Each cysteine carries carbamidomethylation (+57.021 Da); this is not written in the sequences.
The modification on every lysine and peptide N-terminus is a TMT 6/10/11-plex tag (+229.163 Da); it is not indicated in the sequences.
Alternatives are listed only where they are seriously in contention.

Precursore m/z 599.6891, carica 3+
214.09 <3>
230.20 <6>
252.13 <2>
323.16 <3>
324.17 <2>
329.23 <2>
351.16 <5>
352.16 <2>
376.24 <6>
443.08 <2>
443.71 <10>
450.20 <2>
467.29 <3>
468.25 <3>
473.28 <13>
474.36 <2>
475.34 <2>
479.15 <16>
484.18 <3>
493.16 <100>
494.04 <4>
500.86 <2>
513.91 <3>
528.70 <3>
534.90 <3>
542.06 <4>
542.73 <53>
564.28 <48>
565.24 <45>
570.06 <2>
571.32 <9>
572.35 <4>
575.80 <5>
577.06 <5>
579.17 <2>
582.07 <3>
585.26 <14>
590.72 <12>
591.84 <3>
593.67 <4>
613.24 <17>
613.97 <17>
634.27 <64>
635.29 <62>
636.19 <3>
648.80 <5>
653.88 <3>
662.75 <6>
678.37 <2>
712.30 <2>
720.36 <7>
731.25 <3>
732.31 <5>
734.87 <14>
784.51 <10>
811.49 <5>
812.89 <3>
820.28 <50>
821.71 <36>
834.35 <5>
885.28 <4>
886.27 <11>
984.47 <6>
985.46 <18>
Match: none found
Precursor neutral mass: 1796.045 Da

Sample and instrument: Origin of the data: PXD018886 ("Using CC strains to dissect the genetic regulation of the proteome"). Sample species: Mus musculus. Experimental condition: material: liver; strain: Collaborative Cross inbred strains (mixed); mixed: 10 Collaborative Cross mice of both sexes plus pooled reference channel. Digestion of the proteins employed trypsin. Data were collected with CID fragmentation on Orbitrap Fusion Lumos. Fragments were measured at unit resolution, so match them within 0.5 m/z.